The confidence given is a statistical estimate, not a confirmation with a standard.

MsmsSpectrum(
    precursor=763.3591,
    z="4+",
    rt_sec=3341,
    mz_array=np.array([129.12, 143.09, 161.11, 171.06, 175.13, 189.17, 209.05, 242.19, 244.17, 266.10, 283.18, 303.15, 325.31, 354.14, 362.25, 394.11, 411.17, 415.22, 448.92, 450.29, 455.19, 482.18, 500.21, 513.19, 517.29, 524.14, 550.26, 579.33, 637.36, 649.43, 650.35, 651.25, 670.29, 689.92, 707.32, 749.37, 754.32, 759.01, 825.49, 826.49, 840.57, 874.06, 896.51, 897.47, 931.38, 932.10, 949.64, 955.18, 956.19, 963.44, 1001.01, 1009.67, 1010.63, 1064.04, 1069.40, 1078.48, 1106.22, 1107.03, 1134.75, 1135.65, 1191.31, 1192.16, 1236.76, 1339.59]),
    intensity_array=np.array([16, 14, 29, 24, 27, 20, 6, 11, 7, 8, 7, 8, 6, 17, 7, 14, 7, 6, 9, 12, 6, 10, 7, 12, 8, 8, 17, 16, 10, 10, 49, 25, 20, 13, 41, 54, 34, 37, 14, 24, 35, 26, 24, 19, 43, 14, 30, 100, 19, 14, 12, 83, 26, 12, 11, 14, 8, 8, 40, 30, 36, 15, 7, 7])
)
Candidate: STAGDTHLGGEDFDNRMVNHFVAEFKR
Posterior probability: 99%
Close rivals: none
Chemical formula: C131H196N40O43S
Theoretical neutral mass: 3049.4101 Da
Error: -0.9 ppm
Residues whose order the peaks leave open: S1-T2, G4-D5, T6-H7, G10-D12, F13-D14, N15-N19
Marked peaks: 175.13: y1 +R, 303.15: y2 +K, 450.29: y3 +F, 579.33: y4 +E, 650.35: y5 +A, 749.37: y6 +V, 896.51: y7 +F, 448.92: y7++, 517.29: y8++ +H, 550.26: y13+++, 637.36: y15+++ +FD, 1106.22: y18++ +GED, 1134.75: y19++ +G, 1191.31: y20++ +L, 874.06: y22+++ +TH, 931.38: y24+++ +GD, 189.17: b2 +ST, 670.29: b7, 1009.67: b19++, 1236.76: b23++, 171.06: b2-H2O, 242.19: b3-H2O, 415.22: b5-NH3, 161.11: a2, 840.57: b9 or y21+++, 955.18: y25+++ or y15++, 759.01: precursor-H2O++++, 651.25: y5 iso1

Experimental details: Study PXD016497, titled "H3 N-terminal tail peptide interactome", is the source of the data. The sample originates from Xenopus laevis. Sample details: material: egg extract; extract: biotinylated H3.3 N-terminal tail peptide pull-down, streptavidin beads. Proteins were subjected to digestion with trypsin. Acquired on Orbitrap Fusion with HCD. The fragment scans are low resolution (about ±0.5 m/z).